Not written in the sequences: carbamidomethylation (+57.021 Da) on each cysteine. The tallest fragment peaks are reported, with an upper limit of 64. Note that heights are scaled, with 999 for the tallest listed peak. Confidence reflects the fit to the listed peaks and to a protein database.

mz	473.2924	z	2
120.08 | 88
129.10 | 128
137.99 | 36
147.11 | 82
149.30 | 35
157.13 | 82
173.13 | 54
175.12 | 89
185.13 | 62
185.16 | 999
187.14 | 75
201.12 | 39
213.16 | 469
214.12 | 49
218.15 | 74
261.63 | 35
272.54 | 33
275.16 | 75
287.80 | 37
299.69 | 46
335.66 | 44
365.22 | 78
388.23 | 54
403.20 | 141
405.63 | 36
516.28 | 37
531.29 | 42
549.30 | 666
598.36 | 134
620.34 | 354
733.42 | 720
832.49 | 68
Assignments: y1 +K = 147.11 | y2 +A = 218.15 | y3 +F = 365.22 | y5 +PS = 549.30 | y5++ = 275.16 | y6 +A = 620.34 | y7 +I = 733.42 | y8 +V = 832.49 | b2 +LV = 213.16 | y1-H2O = 129.10 | y2-NH3 = 201.12 | y5-H2O = 531.29 | a2 = 185.16 | int(APSF) = 403.20 | Imm-F = 120.08
Proposed sequence: LVIAPSFAK
Certainty: high
Molecular formula: C46H76N10O11 | Theoretical neutral mass: 944.5695 Da | Mass error: +0.8 ppm | Source protein: Protein bicaudal D homolog (bicd-1, V6CJ04) | Protein's organism: Caenorhabditis elegans | Residues whose order the peaks leave open: P5-S6

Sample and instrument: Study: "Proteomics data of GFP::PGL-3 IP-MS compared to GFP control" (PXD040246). The analysed material came from Caenorhabditis elegans. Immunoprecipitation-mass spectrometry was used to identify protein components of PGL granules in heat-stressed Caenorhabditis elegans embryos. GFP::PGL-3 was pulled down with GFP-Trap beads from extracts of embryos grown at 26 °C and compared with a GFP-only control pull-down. Experimental condition: material: embryos; treatment: heat stress (26 °C); extract: GFP-Trap immunoprecipitation. Digestion enzyme: trypsin. Instrument: Orbitrap Exploris 480, HCD.